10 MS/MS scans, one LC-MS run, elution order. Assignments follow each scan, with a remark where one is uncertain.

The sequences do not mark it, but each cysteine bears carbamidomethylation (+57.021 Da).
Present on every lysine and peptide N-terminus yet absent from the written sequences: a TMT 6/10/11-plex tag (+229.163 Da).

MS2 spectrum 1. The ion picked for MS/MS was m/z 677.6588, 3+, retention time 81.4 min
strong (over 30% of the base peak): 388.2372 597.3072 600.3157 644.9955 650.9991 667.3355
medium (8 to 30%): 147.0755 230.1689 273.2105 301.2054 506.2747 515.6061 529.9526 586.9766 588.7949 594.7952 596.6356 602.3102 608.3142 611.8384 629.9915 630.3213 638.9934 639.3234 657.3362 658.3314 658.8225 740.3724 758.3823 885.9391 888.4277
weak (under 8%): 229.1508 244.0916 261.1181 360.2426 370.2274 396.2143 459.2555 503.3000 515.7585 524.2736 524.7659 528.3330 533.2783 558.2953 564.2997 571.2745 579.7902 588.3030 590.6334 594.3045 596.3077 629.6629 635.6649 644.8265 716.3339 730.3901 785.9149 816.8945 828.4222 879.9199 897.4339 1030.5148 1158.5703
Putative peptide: ASPN[Deamidated]GT[Phospho]PPRRPSNAGNQ
P(correct): 60%
Alternatives: none of these (prob. 40%)
Annotated peaks: y1 = 147.08 | tag ion = 230.17 | y2-17 = 244.09 | y2 = 261.12 | a1 = 273.21 | b1 = 301.21 | a2 = 360.24 | b2-18 = 370.23 | b2 = 388.24 | y11-18^2 = 588.30 | y11-17^2 = 588.79 | y11^2 = 597.31 | b4 = 600.32 | b5-18 = 639.32 | parent-98^3 = 645.00 | b5 = 657.34 | y13-98^2 = 667.34 | b6-98 = 740.37 | y16-98^2 = 816.89

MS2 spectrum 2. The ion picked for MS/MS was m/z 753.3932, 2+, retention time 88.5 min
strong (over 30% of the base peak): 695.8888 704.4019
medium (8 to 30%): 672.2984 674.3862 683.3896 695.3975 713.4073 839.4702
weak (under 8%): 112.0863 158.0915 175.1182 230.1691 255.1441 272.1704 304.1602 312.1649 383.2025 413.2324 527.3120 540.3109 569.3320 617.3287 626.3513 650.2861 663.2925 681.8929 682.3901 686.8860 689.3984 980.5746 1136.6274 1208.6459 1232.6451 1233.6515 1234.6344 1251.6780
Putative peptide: GGS[Phospho]RPGTAIAGPR
P(correct): 90%
Alternatives: none
Modifications: phosphorylation on S3
Elemental formula: C57[13C]4H106N20[15N]O21P
Order not shown by the fragments: G1-R4, P5-G11
Annotated peaks: imm(R-17) = 112.09 | y1-17 = 158.09 | y1 = 175.12 | tag ion = 230.17 | y2-17 = 255.14 | y2 = 272.17 | y3-17 = 312.16 | y4-17 = 383.20 | b3-98 = 413.23 | b10-98^2 = 540.31 | b4-98 = 569.33 | b4-17 = 650.29 | parent-98^2 = 704.40 | y9 = 839.47 | b11-98 = 1136.63 | b11 = 1234.63

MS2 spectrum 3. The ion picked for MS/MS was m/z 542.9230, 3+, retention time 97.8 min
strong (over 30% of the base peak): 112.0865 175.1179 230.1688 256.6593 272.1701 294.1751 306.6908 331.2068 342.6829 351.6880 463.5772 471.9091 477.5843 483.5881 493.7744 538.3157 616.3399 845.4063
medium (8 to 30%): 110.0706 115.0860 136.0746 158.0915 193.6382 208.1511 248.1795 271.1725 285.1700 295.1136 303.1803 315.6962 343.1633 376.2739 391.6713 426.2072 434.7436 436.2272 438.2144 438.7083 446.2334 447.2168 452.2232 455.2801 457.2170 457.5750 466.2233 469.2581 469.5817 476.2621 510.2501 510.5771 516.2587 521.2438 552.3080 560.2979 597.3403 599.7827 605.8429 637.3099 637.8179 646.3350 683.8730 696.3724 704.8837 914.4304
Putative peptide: RGS[Phospho]GN[Deamidated]GGDGLDGVR
P(correct): 90%
Alternatives: none
Modifications: phosphorylation on S3 and deamidation on N5
Elemental formula: C58[13C]4H105N21[15N]O27P
Order not shown by the fragments: G2-N5, G6-D8, G9-L10, G12-V13
Annotated peaks: imm(R-17) = 112.09 | y1-17 = 158.09 | y1 = 175.12 | b1^2 = 193.64 | tag ion = 230.17 | b3-98^2 = 256.66 | b4-98^2 = 285.17 | y3 = 331.21 | b5-98^2 = 342.68 | b5^2 = 391.67 | y4 = 446.23 | b8-98^2 = 457.22 | b11-98^2 = 599.78 | y6 = 616.34 | y9 = 845.41

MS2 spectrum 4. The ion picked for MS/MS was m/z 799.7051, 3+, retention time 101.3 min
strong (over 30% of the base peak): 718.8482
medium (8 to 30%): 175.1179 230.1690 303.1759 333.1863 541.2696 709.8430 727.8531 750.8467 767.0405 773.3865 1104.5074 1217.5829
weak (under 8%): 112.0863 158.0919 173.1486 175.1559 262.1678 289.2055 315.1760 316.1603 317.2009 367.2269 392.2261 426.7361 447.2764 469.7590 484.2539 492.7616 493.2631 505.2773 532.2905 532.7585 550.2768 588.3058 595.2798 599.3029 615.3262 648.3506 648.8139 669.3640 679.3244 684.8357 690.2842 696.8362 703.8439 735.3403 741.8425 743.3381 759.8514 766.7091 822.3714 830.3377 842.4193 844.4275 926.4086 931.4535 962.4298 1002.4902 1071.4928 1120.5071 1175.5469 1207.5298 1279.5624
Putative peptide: HRYPSNN[Deamidated]GS[Phospho]AASAGGAGLDAGR at M+1
P(correct): 85%
Alternatives: none of these (prob. 15%)
Modifications: deamidation on N7 and phosphorylation on S9
Elemental formula: C92[13C]4H152N32[15N]O37P
Order not shown by the fragments: Y3-P4, S5-N6, G8-A10, G14-A16, G17-D19, A20-G21
Annotated peaks: imm(R-17) = 112.09 | y1-17 = 158.09 | y1 = 175.12 | tag ion = 230.17 | b2^2 = 262.17 | y3 = 303.18 | b1 = 367.23 | b4^2 = 392.23 | b5-18^2 = 426.74 | b6^2 = 492.76 | b6^2 isotope = 493.26 | b7-18^2 = 541.27 | b7^2 = 550.28 | y6 = 588.31 | b10-98^2 = 648.81 | b3-17 = 669.36 | b12-98^2 = 727.85 | parent-98^3 = 766.71 | parent-98^3 isotope = 767.04 | y9 = 773.39 | y10 = 844.43 | y11 = 931.45 | y12 = 1002.49

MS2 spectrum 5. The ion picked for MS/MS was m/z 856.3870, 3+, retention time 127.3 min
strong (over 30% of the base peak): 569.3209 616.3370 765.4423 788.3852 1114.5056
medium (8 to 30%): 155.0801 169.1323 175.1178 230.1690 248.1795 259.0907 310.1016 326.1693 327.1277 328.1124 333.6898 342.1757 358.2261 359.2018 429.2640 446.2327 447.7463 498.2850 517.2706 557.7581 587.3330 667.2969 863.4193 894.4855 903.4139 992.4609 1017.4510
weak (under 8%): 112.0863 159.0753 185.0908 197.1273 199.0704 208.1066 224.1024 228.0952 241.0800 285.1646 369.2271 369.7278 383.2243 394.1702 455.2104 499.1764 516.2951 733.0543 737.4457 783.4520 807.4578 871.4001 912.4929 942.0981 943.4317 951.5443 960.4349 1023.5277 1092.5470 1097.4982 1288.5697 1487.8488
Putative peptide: QAS[Phospho]APVEESASSPGGN[Deamidated]GDVASPSR
P(correct): 90%
Alternatives: none
Modifications: phosphorylation on S3 and deamidation on N16
Elemental formula: C98[13C]4H165N29[15N]O45P
Order not shown by the fragments: S3-A4, P5-V6, E8-A10, G17-D18, P22-S23
Annotated peaks: imm(R-17) = 112.09 | PG internal = 155.08 | SA internal = 159.08 | PV-28 internal = 169.13 | y1 = 175.12 | SP internal = 185.09 | PV internal = 197.13 | tag ion = 230.17 | EE-18 internal = 241.08 | EE internal = 259.09 | PVE internal = 326.17 | PGGN[Deamidated] internal = 327.13 | y3-17 = 342.18 | b1 = 358.23 | y3 = 359.20 | b2 = 429.26 | y4 = 446.23 | PVEE internal = 455.21 | b3-98 = 498.29 | PGGN[Deamidated]GD internal = 499.18 | y5 = 517.27 | y12^2 = 557.76 | b4-98 = 569.32 | y6 = 616.34 | b4 = 667.30 | b6-98 = 765.44 | y8 = 788.39 | b6 = 863.42 | b7-98 = 894.49 | y9 = 903.41 | y10 = 960.43 | b7 = 992.46 | y11 = 1017.45 | b8-98 = 1023.53 | y12 = 1114.51 | y14 = 1288.57

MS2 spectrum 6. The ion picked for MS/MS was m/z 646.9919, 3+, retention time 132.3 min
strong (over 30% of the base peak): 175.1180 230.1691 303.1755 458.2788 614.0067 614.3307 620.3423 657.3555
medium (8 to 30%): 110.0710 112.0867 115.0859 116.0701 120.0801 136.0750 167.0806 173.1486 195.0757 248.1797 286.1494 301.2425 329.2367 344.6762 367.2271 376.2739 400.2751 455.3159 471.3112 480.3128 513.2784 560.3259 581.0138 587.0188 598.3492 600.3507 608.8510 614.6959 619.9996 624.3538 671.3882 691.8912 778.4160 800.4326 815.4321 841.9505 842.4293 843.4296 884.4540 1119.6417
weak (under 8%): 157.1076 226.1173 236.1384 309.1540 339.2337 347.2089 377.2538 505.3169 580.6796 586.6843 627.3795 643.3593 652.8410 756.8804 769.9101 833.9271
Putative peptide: VAAEAERS[Phospho]AAQLEQR at M+1
P(correct): 99%
Alternatives: none
Modifications: phosphorylation on S8
Elemental formula: C74[13C]4H134N24[15N]O30P
Order not shown by the fragments: R7-S8, A9-E13
Annotated peaks: imm(R-17) = 112.09 | y1-18 = 157.11 | y1 = 175.12 | tag ion = 230.17 | y2-17 = 286.15 | a1 = 301.24 | y2 = 303.18 | b1 = 329.24 | b2 = 400.28 | b3 = 471.31 | b8-98^2 = 513.28 | b4 = 600.35 | b5 = 671.39 | b6 = 800.43 | y7 = 815.43 | y8-98 = 884.45

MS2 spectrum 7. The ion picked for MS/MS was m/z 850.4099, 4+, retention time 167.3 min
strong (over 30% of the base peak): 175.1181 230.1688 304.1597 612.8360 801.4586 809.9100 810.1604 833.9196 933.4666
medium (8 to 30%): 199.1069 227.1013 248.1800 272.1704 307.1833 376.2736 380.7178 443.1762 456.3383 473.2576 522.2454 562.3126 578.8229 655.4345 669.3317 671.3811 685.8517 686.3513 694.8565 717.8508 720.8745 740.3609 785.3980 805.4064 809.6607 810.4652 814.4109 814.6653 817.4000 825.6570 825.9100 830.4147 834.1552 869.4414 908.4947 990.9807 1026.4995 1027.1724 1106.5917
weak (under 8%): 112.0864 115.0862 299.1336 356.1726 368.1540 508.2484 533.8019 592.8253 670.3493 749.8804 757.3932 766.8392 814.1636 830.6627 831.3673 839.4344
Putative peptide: SARS[Phospho]FANM[Oxidation]GVADGAAPETDTGPLVAPREER at M+1
P(correct): 50%
Alternatives: S[Phospho]ARSFANM[Oxidation]GVADGAAPETDTGPLVAPREER at M+1 (prob. 45%)
These differ only in where the modification sits.
Annotated peaks (best match): imm(R-17) = 112.09 | y1 = 175.12 | PE-28 internal = 199.11 | PE internal = 227.10 | tag ion = 230.17 | y2 = 304.16 | b4-98^2 = 307.18 | b4^2 = 356.17 | b5-98^2 = 380.72 | PETD internal = 443.18 | b7-98^2 = 473.26 | b7^2 = 522.25 | y9^2 = 533.80 | y10^2 = 562.31 | y11^2 = 612.84 | y5-17 = 669.33 | y12^2 = 670.35 | y5 = 686.35 | b12-98^2 = 717.85 | y13^2 = 720.87 | y6-17 = 740.36 | y6 = 757.39 | b12^2 = 766.84 | y14^2 = 785.40 | b15-98^2 = 817.40 | parent-98^4 = 825.66 | parent-98^4 isotope = 825.91 | y15^2 = 833.92 | parent-64^4 = 834.16 | y7-17 = 839.43 | y16^2 = 869.44 | y18^2 = 933.47 | y19^2 = 990.98 | y20^2 = 1026.50 | y10-17 = 1106.59

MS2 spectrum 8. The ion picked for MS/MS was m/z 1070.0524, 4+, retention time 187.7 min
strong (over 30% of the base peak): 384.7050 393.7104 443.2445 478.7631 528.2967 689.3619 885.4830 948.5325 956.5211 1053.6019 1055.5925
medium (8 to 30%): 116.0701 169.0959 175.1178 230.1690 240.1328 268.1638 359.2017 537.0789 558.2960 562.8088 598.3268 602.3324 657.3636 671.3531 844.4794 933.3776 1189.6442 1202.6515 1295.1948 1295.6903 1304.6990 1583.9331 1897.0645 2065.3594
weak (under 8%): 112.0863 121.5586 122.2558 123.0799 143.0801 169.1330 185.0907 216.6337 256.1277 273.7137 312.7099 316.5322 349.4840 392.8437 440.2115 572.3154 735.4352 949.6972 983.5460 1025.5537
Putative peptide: ATEASPVAVS[Phospho]AAAESPSPASTTSPSEATKPTVVVAQPSR at M+2
P(correct): 35%
Alternatives: ATEASPVAVSAAAES[Phospho]PSPASTTSPSEATKPTVVVAQPSR at M+2 (prob. 15%); ATEASPVAVSAAAESPS[Phospho]PASTTSPSEATKPTVVVAQPSR at M+2 (prob. 15%); ATEASPVAVSAAAESPSPASTTS[Phospho]PSEATKPTVVVAQPSR at M+2 (prob. 15%); none of these (prob. 20%)
These differ only in where the modification sits.
Annotated peaks (best match): imm(R-17) = 112.09 | y1 = 175.12 | tag ion = 230.17 | ASP internal = 256.13 | PVA internal = 268.16 | y3 = 359.20 | PSPAS internal = 440.21 | y5 = 558.30 | b4 = 602.33 | y6 = 657.36 | b5-18 = 671.35 | b5 = 689.36 | b7 = 885.48 | y16^2 = 948.53 | b8 = 956.52 | y17-17^2 = 983.55 | y10 = 1053.60 | b9 = 1055.59

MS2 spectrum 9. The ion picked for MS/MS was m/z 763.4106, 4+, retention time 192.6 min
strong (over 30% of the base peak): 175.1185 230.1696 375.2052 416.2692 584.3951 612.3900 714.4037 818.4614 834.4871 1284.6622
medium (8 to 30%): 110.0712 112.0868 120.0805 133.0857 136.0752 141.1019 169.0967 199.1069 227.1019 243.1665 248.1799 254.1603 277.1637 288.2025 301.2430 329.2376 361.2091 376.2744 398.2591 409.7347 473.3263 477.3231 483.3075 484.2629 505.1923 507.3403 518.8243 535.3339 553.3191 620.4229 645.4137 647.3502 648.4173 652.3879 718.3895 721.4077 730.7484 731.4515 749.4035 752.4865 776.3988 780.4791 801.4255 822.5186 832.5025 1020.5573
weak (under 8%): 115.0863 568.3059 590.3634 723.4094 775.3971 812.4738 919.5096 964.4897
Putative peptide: VSPVPAPEYDPRPAILTTPS[Phospho]VHQLR at M+1
P(correct): 98%
Alternatives: none
Modifications: phosphorylation on S20
Elemental formula: C132[13C]4H219N35[15N]O41P
Order not shown by the fragments: P3-V4, P5-A6, P7-D10, P11-S20, H22-Q23
Annotated peaks: imm(H) = 110.07 | imm(R-17) = 112.09 | imm(Y) = 136.08 | PA-28 internal = 141.10 | PA internal = 169.10 | y1 = 175.12 | TP internal = 199.11 | PE internal = 227.10 | tag ion = 230.17 | PR internal = 254.16 | y4^2 = 277.16 | y2 = 288.20 | a1 = 301.24 | b1 = 329.24 | y6-98^2 = 361.21 | b2-18 = 398.26 | y7-98^2 = 409.73 | b2 = 416.27 | PEYD internal = 505.19 | PRPAI internal = 535.33 | y4 = 553.32 | a4 = 584.40 | b4 = 612.39 | PRPAIL internal = 648.42 | y5 = 652.39 | y6-98 = 721.41 | a6 = 752.49 | b6 = 780.48 | y7-98 = 818.46 | y15-98^2 = 834.49 | y8-98 = 919.51 | y9-98 = 1020.56 | b10 = 1284.66

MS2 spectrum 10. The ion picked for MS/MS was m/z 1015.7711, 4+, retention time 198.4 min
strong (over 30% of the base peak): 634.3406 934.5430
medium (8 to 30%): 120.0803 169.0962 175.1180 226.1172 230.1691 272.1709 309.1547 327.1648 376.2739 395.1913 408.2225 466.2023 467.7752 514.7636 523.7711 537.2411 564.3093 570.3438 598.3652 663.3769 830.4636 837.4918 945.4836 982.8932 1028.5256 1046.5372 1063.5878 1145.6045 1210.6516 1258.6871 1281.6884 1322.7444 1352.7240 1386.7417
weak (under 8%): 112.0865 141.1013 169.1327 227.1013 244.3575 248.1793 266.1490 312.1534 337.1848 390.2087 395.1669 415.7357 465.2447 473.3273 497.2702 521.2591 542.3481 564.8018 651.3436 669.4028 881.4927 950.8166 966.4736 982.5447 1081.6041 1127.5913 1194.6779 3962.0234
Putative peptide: SM[Oxidation]GLPVDTVLQPQTVTAAAASS[Phospho]QGAAAFEPPAAGAVVPR at M+1
P(correct): 30%
Alternatives: SM[Oxidation]GLPVDTVLQPQTVTAAAAS[Phospho]SQGAAAFEPPAAGAVVPR at M+1 (prob. 25%); SM[Oxidation]GLPVDTVLQPQTVT[Phospho]AAAASSQGAAAFEPPAAGAVVPR at M+1 (prob. 15%); SM[Oxidation]GLPVDTVLQPQT[Phospho]VTAAAASSQGAAAFEPPAAGAVVPR at M+1 (prob. 15%)
These differ only in where the modification sits.
Annotated peaks (best match): imm(R-17) = 112.09 | imm(F) = 120.08 | PA-28 internal = 141.10 | PA internal = 169.10 | y1 = 175.12 | QP internal = 226.12 | EP internal = 227.10 | tag ion = 230.17 | PPA internal = 266.15 | y2 = 272.17 | PQT-18 internal = 309.15 | PVD internal = 312.15 | PQT internal = 327.16 | PPAA internal = 337.18 | EPPA internal = 395.19 | PPAAGA internal = 465.24 | y10^2 = 467.78 | b3 = 521.26 | b4-64 = 570.34 | y6 = 598.37 | b4 = 634.34 | y7 = 669.40 | b6 = 830.46 | y9 = 837.49 | b7-64 = 881.49 | y10 = 934.54 | b7 = 945.48 | b8-18 = 1028.53 | b8 = 1046.54 | y11 = 1063.59 | b9-64 = 1081.60 | b9-18 = 1127.59 | b9 = 1145.60 | y12 = 1210.65 | b10 = 1258.69 | y13 = 1281.69 | b11-64 = 1322.74 | y14 = 1352.72 | b11 = 1386.74

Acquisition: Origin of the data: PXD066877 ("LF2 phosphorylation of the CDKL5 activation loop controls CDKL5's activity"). Species: Chlamydomonas reinhardtii. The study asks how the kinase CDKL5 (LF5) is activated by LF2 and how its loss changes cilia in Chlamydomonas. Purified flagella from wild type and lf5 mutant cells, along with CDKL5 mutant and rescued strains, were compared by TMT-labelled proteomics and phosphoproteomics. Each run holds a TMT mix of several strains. Experimental condition: method: TMT 6-plex, Q Exactive Plus. Protease used: trypsin. Fragmented using HCD.